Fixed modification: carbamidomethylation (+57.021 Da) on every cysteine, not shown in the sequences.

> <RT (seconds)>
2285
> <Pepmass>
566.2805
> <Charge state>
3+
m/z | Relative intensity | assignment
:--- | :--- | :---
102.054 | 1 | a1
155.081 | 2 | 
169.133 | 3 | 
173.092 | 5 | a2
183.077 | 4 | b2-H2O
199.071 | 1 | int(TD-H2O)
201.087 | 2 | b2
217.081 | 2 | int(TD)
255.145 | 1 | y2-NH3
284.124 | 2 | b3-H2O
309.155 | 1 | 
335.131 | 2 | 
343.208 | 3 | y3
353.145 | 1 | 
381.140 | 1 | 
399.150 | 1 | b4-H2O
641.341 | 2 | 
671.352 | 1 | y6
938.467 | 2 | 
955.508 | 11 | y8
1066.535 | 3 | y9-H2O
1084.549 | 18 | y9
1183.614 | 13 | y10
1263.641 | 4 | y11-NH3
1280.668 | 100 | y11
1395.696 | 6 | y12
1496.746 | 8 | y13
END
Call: EATDPVEQRAQEAPR (near certain, 99%)
Mods: none
Elemental formula: C69H113N23O27
Mass error: +1.2 ppm
Explained intensity: 93%
Bond coverage: 8 of 14
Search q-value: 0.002
Protein: Cholecystokinin (Cck, P09240)
Residues: 27-41
Organism: Mus musculus
Neutral mass: 1695.820 Da
Stretches of unproven order: E1-A2, Q8-R9, A10-E12, A13-R15

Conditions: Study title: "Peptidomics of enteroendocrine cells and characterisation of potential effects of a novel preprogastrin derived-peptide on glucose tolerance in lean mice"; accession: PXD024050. The material is from Mus musculus. The samples were not digested with a protease. These spectra were measured on Q Exactive.